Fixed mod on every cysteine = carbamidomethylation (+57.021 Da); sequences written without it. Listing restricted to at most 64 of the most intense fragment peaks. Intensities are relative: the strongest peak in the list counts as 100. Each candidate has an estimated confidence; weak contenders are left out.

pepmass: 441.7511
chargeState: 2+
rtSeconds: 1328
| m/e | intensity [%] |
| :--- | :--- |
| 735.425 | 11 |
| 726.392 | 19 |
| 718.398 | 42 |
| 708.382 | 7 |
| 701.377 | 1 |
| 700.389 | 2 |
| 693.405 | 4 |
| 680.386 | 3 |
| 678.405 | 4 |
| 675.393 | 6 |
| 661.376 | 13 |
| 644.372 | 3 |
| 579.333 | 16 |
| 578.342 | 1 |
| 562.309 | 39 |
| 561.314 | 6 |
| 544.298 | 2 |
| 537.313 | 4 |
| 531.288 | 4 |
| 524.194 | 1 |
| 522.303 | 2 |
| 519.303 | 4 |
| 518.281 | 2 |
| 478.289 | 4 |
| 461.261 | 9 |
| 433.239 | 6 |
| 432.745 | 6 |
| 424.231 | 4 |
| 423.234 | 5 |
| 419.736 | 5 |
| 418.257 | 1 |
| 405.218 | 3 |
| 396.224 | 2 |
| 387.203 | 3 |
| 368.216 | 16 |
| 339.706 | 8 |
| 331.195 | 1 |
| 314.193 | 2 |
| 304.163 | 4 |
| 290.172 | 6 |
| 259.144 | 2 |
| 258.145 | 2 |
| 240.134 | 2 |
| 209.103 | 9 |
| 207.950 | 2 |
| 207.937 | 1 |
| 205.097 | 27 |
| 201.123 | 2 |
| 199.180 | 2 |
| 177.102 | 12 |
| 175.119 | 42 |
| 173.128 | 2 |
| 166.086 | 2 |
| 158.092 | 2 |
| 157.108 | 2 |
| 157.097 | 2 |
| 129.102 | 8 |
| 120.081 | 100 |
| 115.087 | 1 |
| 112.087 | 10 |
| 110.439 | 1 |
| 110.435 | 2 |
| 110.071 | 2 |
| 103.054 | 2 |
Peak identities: 175.119 y1 +R; 478.289 y3 +FR; 579.333 y4 +T; 290.172 y4^2; 678.405 y5 +V; 339.706 y5^2; 735.425 y6 +G; 368.216 y6^2; 205.097 b2 +FG; 304.163 b3 +V; 708.382 b6 +TFR; 157.108 y1-18; 158.092 y1-17; 314.193 y2-17; 461.261 y3-17; 562.309 y4-17; 661.376 y5-17; 331.195 y5-17^2; 718.398 y6-17; 387.203 b4-18; 177.102 a2; 680.386 a6; 432.745 parent-18^2; 433.239 parent-17^2; 129.102 internal-GV-28; 157.097 internal-GV; 173.128 internal-VT-28; 201.123 internal-VT; 240.134 internal-GVT-18; 258.145 internal-GVT; 112.087 R-17 immonium; 120.081 F immonium
ID: FGVTFRR (99%)
Theoretical neutral mass: 881.4872 Da; Matched intensity: 79%; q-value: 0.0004; Taxon: Homo sapiens; Measured neutral mass: 881.488 Da; Order not shown by the fragments: F5-R6

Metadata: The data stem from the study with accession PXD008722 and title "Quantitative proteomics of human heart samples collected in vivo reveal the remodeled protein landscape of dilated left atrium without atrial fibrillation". This one is from Homo sapiens. Conditions of this sample: material: right atrium biopsy; clinical group: mitral valve regurgitation; fraction: 6. The protease used was trypsin. The measurements used Q Exactive as the mass spectrometer and HCD for fragmentation.